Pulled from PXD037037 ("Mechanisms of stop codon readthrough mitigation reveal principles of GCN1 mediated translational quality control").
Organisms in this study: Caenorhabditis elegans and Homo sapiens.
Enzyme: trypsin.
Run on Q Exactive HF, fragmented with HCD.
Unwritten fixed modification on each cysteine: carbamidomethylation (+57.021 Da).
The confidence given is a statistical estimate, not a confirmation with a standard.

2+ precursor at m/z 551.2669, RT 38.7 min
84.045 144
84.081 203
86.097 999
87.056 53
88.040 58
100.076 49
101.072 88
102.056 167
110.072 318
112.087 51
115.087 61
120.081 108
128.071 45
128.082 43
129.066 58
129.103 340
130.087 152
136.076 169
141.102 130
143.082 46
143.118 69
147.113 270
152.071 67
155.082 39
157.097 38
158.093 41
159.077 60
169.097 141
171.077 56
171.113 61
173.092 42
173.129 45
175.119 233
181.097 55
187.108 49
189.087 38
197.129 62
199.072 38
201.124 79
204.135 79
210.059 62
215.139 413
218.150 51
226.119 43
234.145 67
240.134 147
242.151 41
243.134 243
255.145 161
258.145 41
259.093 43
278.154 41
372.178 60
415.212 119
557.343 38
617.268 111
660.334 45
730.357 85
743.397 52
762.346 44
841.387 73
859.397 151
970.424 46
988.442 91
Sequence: IEELSDHMK
Probability: 99%
Lower-ranked matches: none
PTMs: none; Explained intensity: 60%; Bonds covered: 7 of 8; From protein: Probable mitochondrial import inner membrane translocase subunit tin-44 (tin-44, O02161); Position in protein: 101-109; Protein's organism: Caenorhabditis elegans
Annotated peaks:
* 147.11 = y1+
* 278.15 = y2+
* 415.21 = y3+
* 617.27 = y5+
* 730.36 = y6+
* 859.40 = y7+
* 988.44 = y8+
* 243.13 = b2+
* 372.18 = b3+
* 129.10 = y1-H2O+
* 130.09 = y1-NH3+
* 841.39 = y7-H2O+
* 970.42 = y8-H2O+
* 215.14 = a2+
* 173.13 = internal LS-CO
* 201.12 = internal LS
* 259.09 = internal EE
* 84.05 = E-H2O immonium
* 84.08 = K-NH3 immonium
* 86.10 = L/I immonium
* 88.04 = D immonium
* 102.06 = E immonium
* 110.07 = H immonium